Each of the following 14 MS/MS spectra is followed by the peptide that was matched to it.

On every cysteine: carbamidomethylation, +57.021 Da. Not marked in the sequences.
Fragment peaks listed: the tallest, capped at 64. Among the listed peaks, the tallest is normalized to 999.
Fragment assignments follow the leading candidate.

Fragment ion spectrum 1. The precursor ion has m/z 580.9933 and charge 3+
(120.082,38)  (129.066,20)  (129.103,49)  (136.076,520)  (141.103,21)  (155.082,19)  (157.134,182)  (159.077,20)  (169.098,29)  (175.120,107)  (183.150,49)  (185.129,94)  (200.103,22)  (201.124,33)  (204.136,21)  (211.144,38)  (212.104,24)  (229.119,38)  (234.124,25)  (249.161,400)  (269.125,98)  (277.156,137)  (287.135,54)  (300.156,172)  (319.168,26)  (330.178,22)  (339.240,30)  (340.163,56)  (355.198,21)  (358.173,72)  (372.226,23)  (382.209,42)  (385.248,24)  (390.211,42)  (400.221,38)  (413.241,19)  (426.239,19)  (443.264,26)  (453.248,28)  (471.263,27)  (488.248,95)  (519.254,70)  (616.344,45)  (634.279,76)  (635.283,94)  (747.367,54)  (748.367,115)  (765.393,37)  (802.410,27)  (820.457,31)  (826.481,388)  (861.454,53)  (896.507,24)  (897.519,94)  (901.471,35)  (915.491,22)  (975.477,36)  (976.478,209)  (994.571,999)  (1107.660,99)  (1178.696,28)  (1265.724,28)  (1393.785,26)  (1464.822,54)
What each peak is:
  994.57 y9
  136.08 imm Y
  249.16 a2
  826.48 y7
  157.13 int LA-CO
  277.16 b2
  175.12 y1
  1107.66 y10
  488.25 y4
  897.52 y8
  185.13 int LA
  1464.82 y15
  287.14 int AGAS
  183.15 int LP-CO
  616.34 y5
  211.14 int LP
  339.24 int PIK
  169.10 int PA
  1265.72 y12
  1178.70 y11
  1393.79 y14
  915.49 b10
  200.10 int AGA
  141.10 int PA-CO
  159.08 int AS
  129.07 int AG
Interpretation: YLAGASALPAPIKPTDR 99%
Cleavages seen: 11 of 16 | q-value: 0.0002

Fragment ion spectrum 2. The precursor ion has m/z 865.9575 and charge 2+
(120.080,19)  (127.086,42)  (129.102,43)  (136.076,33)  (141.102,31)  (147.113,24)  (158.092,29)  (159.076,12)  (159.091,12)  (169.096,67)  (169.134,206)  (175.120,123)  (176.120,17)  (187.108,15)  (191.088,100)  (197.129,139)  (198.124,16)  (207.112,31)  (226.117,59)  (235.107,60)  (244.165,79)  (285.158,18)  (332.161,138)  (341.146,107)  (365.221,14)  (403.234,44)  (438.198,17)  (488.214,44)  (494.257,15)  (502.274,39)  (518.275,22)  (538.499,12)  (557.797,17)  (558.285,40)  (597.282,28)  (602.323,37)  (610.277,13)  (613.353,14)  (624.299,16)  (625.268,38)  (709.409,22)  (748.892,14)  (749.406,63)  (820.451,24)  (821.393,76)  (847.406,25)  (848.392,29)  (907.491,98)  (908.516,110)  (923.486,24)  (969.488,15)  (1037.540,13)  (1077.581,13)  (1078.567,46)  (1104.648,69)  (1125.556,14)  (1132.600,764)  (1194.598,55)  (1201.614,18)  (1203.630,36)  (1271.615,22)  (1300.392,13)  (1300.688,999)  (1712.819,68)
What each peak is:
  1300.69 y13
  1132.60 y11
  169.13 int PV-CO
  197.13 int PV
  332.16 b3
  175.12 y1
  907.49 y9
  169.10 int AP
  749.41 y7
  235.11 b2
  226.12 int PQ
  558.29 y11-NH3++
  602.32 y12++
  1203.63 y12
  136.08 imm Y
  207.11 a2
  141.10 int AP-CO
  158.09 y1-NH3
  820.45 y8
  518.28 y10++
  1271.62 b13
  557.80 y11-H2O++
  198.12 int PQ-CO
  748.89 y15++
  365.22 int APVP
  159.08 int SA
Interpretation: YAPVPAPQSATTSATLR 99%
Cleavages seen: 11 of 16 | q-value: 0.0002

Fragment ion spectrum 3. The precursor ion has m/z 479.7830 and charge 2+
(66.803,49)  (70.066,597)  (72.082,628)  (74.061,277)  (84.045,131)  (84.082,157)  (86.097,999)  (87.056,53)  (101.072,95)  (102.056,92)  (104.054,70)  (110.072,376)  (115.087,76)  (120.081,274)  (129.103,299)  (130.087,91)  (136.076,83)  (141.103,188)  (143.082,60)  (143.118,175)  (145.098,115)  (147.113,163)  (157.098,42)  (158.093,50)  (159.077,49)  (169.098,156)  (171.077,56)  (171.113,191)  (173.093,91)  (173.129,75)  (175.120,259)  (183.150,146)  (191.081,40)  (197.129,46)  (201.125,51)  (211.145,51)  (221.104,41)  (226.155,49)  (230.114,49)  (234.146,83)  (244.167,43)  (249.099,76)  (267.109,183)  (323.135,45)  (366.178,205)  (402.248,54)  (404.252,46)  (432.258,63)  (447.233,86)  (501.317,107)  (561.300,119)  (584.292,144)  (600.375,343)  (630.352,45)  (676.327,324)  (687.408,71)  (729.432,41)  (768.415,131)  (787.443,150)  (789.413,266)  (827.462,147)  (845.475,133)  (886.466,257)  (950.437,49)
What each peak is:
  86.10 imm L/I
  72.08 imm V
  70.07 imm P
  600.38 y6
  129.10 y1-H2O
  74.06 imm T
  171.11 b2
  143.12 a2
  147.11 y1
  84.08 imm K-NH3
  827.46 y9-H2O
  845.48 y9
  130.09 y1-NH3
  687.41 y7
  404.25 y4
  244.17 a3
Interpretation: LGTSPVASVK 99%
Cleavages seen: 6 of 9 | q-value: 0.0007

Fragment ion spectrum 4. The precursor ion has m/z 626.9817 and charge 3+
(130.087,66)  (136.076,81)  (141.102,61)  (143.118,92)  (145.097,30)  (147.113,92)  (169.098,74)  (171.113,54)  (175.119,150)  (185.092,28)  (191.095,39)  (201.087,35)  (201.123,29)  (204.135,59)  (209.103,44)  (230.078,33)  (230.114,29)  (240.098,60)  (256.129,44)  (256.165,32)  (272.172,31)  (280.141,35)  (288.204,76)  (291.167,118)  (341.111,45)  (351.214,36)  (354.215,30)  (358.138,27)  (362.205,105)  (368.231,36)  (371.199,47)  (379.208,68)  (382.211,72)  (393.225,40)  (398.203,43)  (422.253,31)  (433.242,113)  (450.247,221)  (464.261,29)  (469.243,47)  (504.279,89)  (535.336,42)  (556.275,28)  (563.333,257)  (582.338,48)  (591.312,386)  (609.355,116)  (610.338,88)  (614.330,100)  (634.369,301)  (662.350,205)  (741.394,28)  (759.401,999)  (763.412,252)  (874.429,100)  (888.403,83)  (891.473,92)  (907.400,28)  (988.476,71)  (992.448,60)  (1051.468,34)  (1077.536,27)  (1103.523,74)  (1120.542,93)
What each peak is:
  759.40 y9
  591.31 y7
  634.37 b7
  563.33 b6
  763.41 b8
  450.25 b5
  662.35 y8
  291.17 y3
  433.24 y5
  362.21 y4
  874.43 y10
  1120.54 b11
  891.47 b9
  143.12 a2
  147.11 y1
  504.28 y6
  1103.52 b11-NH3
  169.10 int PA
  382.21 b8++
  988.48 y11
  379.21 b4
  130.09 y1-NH3
  141.10 int PA-CO
  204.14 y2
  171.11 b2
  371.20 y9-H2O++
  469.24 int PASAAA
  209.10 int AH
  256.13 int PAS
  398.20 int PASAA
  535.34 a6
  393.23 int AHAL
  351.21 a4
  201.09 int AE
  280.14 int AHA
  230.08 int ND
  256.17 int ALA
  422.25 a5
  230.11 int ASA
  741.39 y9-H2O
  358.14 int QND
Interpretation: AVAHALAEQNDPASAAASGK 99%
Cleavages seen: 17 of 19 | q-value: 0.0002

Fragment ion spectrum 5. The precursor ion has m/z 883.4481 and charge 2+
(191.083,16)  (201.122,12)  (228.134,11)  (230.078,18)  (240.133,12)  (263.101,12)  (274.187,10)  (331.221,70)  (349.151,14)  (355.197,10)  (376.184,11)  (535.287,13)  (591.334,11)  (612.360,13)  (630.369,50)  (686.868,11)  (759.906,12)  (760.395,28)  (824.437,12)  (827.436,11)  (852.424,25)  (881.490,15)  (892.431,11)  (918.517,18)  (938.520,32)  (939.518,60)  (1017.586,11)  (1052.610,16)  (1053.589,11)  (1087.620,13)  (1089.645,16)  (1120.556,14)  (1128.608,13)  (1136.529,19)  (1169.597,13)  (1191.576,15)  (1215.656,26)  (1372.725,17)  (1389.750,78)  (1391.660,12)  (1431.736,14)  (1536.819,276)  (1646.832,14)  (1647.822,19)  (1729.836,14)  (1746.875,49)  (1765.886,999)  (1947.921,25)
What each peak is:
  1765.89 prec
  1536.82 y13
  1389.75 y12
  331.22 y2
  630.37 y5
  760.40 y13-NH3++
  1136.53 b11
  230.08 b3
  1372.73 y12-NH3
  1128.61 y10-NH3
  612.36 y5-H2O
  759.91 y13-H2O++
  827.44 y7-NH3
  686.87 y12-NH3++
Interpretation: GGDFPFTSLVDLADRR 90%
Cleavages seen: 4 of 15 | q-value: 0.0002

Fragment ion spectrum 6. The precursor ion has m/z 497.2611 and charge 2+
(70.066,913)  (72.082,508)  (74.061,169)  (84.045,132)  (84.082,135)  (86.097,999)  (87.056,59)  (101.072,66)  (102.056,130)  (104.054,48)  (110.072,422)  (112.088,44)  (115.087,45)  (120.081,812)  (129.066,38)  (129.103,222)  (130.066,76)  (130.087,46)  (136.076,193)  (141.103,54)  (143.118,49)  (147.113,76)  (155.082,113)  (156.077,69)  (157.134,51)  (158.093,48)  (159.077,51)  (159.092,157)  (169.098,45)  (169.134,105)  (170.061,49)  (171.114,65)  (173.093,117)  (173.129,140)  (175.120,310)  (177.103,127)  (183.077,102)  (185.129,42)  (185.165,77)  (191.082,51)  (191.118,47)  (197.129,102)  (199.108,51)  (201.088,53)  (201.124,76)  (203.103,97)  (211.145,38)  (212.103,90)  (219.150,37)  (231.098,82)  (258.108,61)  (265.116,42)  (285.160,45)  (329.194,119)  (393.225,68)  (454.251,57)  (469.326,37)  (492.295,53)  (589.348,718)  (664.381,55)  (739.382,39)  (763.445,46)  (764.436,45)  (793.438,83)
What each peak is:
  70.07 imm P
  120.08 imm F
  589.35 y5
  72.08 imm V
  175.12 y1
  84.05 imm E-H2O
  102.06 a1
  173.09 a2
  169.13 int PV-CO
  197.13 int PV
  183.08 b2-H2O
  793.44 y7
  393.23 y3
  101.07 int AG-CO
  258.11 b3
  492.30 y4
  201.09 b2
  158.09 y1-NH3
  112.09 imm R-NH3
  129.07 int AG
Interpretation: EAGFPVFAR 99%
Cleavages seen: 6 of 8 | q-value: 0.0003

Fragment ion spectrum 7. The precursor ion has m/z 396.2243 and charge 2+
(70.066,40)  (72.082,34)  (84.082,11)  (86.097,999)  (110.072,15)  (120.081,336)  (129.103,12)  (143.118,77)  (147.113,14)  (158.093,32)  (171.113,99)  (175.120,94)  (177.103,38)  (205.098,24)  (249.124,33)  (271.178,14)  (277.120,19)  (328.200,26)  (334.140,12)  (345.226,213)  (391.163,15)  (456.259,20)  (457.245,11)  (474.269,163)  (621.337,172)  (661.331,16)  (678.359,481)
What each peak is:
  86.10 imm L/I
  678.36 y6
  120.08 imm F
  345.23 y3
  621.34 y5
  474.27 y4
  171.11 b2
  175.12 y1
  143.12 a2
  177.10 int GF-CO
  249.12 int FE-CO
  158.09 y1-NH3
  328.20 y3-NH3
  205.10 int GF
  456.26 y4-H2O
  277.12 int FE
  661.33 y6-NH3
  391.16 int GFEG
  271.18 y2-NH3
  334.14 int GFE
  457.25 y4-NH3
Interpretation: LGFEGIR 99%
Cleavages seen: 5 of 6 | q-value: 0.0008

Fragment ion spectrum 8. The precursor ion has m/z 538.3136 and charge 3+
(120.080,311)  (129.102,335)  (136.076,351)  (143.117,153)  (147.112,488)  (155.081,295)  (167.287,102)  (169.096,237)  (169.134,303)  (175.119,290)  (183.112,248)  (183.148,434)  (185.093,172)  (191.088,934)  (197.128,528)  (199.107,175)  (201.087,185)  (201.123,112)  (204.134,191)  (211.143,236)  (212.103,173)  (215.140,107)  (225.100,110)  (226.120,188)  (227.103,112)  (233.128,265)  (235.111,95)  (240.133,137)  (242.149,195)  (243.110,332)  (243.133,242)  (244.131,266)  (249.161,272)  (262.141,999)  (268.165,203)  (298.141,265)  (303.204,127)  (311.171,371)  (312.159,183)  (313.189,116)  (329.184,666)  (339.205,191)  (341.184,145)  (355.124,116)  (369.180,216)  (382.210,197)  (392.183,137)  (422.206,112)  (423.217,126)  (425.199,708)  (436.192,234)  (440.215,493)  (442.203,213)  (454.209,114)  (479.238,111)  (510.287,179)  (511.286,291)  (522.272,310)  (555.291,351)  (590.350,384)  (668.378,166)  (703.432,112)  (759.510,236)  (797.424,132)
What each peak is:
  147.11 y1
  590.35 y6
  555.29 b5
  129.10 y1-H2O
  243.11 b2
  442.20 b4
  204.13 y2
  668.38 b6
  797.42 b7
  303.20 y3
  703.43 y7
  225.10 b2-H2O
Interpretation: NQAQIIELLSSLVGK 99%
Cleavages seen: 10 of 14 | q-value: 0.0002

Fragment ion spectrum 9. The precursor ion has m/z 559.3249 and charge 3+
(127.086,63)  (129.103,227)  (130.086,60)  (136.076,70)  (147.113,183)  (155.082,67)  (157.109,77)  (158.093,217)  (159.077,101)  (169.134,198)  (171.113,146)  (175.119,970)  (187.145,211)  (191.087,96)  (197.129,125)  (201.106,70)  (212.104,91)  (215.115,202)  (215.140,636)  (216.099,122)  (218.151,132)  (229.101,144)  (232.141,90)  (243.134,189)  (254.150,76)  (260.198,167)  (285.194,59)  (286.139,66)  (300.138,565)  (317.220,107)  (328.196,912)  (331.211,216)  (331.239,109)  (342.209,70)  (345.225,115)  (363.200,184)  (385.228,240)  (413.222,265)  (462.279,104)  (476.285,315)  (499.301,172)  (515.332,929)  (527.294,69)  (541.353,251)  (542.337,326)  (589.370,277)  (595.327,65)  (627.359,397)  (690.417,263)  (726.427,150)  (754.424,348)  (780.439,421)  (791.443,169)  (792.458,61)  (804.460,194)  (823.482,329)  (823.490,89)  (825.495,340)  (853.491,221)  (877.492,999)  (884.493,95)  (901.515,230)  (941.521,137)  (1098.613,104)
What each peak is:
  175.12 y1
  627.36 y7
  754.42 b8
  825.50 a9
  823.48 y9
  853.49 b9
  158.09 y1-NH3
  331.21 y3
  499.30 y5
  726.43 y8
  157.11 y1-H2O
  254.15 int GVP
Interpretation: TTRPVAAGVPVGAPAGVR 90%
Cleavages seen: 7 of 17 | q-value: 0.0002

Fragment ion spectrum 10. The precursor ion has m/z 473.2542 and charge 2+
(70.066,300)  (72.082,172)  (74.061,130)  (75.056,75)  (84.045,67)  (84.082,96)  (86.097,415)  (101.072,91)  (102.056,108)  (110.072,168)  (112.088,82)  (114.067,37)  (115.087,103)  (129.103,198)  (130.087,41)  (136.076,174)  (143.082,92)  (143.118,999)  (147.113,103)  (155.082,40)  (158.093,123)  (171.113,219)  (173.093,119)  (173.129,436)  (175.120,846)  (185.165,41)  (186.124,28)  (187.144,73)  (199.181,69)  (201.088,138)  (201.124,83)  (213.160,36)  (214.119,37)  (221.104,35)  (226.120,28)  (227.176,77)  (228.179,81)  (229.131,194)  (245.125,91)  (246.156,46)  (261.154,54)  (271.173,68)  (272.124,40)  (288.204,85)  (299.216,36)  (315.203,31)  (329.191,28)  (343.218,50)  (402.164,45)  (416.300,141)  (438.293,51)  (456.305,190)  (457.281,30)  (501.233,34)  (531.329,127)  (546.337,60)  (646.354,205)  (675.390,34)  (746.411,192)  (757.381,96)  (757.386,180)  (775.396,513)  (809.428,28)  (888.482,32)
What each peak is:
  143.12 a2
  175.12 y1
  775.40 y6
  86.10 imm L/I
  171.11 b2
  646.35 y5
  757.39 y6-H2O
  416.30 y3
  531.33 y4
  158.09 y1-NH3
  102.06 imm E
  84.08 imm K-NH3
  288.20 y2
  112.09 imm R-NH3
  84.05 imm E-H2O
  888.48 y7
Interpretation: GIEDDKLR 99%
Cleavages seen: 7 of 7 | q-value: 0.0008

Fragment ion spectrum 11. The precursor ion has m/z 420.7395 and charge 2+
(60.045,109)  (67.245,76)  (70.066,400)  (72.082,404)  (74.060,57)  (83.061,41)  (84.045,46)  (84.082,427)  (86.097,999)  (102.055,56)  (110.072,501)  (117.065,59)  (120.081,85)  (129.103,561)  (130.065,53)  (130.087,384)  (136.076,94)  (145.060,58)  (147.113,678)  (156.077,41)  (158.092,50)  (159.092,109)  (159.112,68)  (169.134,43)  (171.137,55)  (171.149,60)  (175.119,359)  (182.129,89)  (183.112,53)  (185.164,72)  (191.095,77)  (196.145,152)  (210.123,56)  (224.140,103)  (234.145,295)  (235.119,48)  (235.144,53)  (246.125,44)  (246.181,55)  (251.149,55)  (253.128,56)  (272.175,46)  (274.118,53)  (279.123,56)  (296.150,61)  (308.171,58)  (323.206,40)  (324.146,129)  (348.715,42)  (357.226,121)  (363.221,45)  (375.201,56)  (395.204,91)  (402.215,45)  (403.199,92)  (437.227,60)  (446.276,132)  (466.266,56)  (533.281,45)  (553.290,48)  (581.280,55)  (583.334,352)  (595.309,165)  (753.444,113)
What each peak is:
  86.10 imm L/I
  147.11 y1
  129.10 y1-H2O
  110.07 imm H
  84.08 imm K-NH3
  130.09 y1-NH3
  583.33 y4
  446.28 y3
  324.15 int HW
  753.44 y6
  159.09 imm W
  60.05 a1
  395.20 b4
  296.15 int HW-CO
  437.23 int IHW
  117.07 a2
  145.06 b2
  308.17 int GIH
  251.15 int IH
  581.28 b5
  553.29 a5
  348.72 y5++
Interpretation: SGIHWLK 99%
Cleavages seen: 6 of 6 | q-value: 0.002

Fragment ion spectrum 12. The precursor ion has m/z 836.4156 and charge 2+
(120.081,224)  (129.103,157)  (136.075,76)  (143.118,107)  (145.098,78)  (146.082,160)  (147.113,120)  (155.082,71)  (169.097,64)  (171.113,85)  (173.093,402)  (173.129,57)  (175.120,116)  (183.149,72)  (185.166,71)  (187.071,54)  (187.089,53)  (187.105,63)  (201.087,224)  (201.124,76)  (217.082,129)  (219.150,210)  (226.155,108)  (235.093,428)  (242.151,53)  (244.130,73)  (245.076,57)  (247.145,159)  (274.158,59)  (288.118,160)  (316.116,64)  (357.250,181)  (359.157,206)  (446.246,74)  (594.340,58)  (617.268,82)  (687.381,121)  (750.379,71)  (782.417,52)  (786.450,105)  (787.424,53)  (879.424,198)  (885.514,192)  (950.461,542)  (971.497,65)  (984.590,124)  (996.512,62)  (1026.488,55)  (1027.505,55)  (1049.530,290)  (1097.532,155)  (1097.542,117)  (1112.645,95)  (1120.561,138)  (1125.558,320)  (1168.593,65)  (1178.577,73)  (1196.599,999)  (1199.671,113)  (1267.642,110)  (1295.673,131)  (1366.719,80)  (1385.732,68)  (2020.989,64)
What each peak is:
  1196.60 b11
  235.09 y2
  1125.56 b10
  120.08 imm F
  219.15 a2
  359.16 y4-H2O
  288.12 y3-H2O
  247.15 b2
  1295.67 b12
  217.08 y2-H2O
  1366.72 b13
  1178.58 b11-H2O
  244.13 int AAT
  316.12 int DEA
  996.51 b9
  594.34 b5
  242.15 int AVA
  782.42 b7
Interpretation: VFPIHTSVDEAVAATD 99%
Cleavages seen: 9 of 15 | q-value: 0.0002

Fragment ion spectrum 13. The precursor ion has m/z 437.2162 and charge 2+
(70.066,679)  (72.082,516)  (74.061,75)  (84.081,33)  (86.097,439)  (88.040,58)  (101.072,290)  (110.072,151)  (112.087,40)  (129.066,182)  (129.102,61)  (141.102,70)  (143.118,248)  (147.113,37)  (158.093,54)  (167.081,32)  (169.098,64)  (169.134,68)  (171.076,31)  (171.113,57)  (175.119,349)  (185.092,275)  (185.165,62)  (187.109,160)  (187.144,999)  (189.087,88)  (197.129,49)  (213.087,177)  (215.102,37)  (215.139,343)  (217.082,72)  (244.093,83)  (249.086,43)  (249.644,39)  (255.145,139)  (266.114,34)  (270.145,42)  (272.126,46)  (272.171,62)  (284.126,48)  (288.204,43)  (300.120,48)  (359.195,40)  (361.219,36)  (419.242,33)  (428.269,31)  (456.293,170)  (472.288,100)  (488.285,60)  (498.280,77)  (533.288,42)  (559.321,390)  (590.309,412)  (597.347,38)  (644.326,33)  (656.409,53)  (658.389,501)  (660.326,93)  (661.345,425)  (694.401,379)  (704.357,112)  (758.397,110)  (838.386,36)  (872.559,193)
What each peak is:
  70.07 imm P
  86.10 imm L/I
  661.35 y6
  590.31 y5
  175.12 y1
  185.09 a2
  213.09 b2
  758.40 y7
  88.04 a1
  158.09 y1-NH3
  284.13 b3
  288.20 y2
  533.29 y4
  112.09 imm R-NH3
  266.11 b3-H2O
  419.24 y3
  644.33 y6-NH3
Interpretation: DPAGNMLR 99%
Cleavages seen: 7 of 7 | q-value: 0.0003

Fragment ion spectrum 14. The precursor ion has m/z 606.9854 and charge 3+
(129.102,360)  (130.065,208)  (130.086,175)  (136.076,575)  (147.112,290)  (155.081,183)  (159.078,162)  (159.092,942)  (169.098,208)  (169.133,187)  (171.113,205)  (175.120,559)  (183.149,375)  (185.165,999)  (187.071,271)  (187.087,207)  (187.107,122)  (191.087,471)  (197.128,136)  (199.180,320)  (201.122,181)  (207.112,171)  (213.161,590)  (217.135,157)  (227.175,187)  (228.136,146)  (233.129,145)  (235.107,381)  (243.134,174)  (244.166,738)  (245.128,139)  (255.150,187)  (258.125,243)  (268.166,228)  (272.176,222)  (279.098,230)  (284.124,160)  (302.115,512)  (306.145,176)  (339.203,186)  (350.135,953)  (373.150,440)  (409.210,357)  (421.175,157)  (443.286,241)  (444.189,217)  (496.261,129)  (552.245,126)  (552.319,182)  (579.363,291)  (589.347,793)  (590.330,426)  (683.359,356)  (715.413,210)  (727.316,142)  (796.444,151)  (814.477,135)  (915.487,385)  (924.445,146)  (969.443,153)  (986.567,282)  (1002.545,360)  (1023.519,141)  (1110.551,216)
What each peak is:
  136.08 imm Y
  175.12 y1
  683.36 y5
  1110.55 y9
  171.11 b2
  552.32 y4
  796.44 y6
  1023.52 b10
Interpretation: IGEPIQADAQLMYTLR 90%
Cleavages seen: 6 of 15 | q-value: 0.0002

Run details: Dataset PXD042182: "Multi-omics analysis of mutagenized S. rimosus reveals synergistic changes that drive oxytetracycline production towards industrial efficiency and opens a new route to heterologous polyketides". Species of origin: Streptomyces rimosus subsp. rimosus. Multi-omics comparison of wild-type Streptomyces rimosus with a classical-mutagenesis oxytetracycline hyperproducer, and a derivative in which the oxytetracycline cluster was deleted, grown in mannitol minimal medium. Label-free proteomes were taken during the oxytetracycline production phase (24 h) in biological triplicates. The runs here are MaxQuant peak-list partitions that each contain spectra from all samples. Digestion of the proteins employed trypsin. Instrument for these spectra: Q Exactive HF. Multiply charged fragments may be listed at their singly charged m/z, since the data were charge-deconvoluted.